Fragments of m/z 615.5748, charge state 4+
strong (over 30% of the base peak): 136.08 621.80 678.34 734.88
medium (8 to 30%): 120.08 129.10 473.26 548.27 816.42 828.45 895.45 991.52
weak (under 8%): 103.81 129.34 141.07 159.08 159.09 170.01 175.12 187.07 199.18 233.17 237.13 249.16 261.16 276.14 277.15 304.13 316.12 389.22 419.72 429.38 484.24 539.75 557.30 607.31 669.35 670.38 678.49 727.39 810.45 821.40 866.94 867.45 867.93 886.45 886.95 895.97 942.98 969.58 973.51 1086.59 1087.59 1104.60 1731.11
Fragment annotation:
- y1, 175.12
- y6^2+, 419.72
- y7^2+, 484.24
- y8^2+, 548.27
- y9^2+, 621.80
- y10^2+, 678.34
- y11^2+, 734.88
- y12^2+, 816.42
- y13^2+, 866.94
- y14^2+, 895.45
- b5, 557.30
- b6, 670.38
- b8, 828.45
- b9, 991.52
- b10, 1104.60
- y6-NH3, 821.40
- y8-NH3^2+, 539.75
- y14-H2O^2+, 886.45
- y15-H2O^2+, 942.98
- b9-H2O, 973.51
- b10-H2O, 1086.59
- GT-H2O internal, 141.07
- GT internal, 159.08
- DA internal, 187.07
- LF-CO internal, 233.17
- YI-CO internal, 249.16
- LF internal, 261.16
- FQ internal, 276.14
- YI internal, 277.15
- DAE internal, 316.12
- imm F, 120.08
- imm Y, 136.08
- y13^2+ 13C, 867.45
- y14-H2O^2+ 13C, 886.95
- b10-H2O 13C, 1087.59
Candidates, best first: {"LKDAEIGTYILFQETYNRER": "probable"}
Modified residues: none
Formula: C110H171N29O35
Theoretical neutral mass: 2458.2492 Da
Bond coverage: 11 of 19
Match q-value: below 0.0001
Precursor neutral mass: 2458.270 Da

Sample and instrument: Recorded for this sample: material: cells; genotype: wild type; treatment: electron donor: ethanol; dose: 20 mM; medium: sulfate basal medium with cobalt and vitamin B12; time: mid-exponential phase. The peptides come from proteins digested with trypsin. Instrument: Orbitrap Exploris 480 (fragmentation by HCD).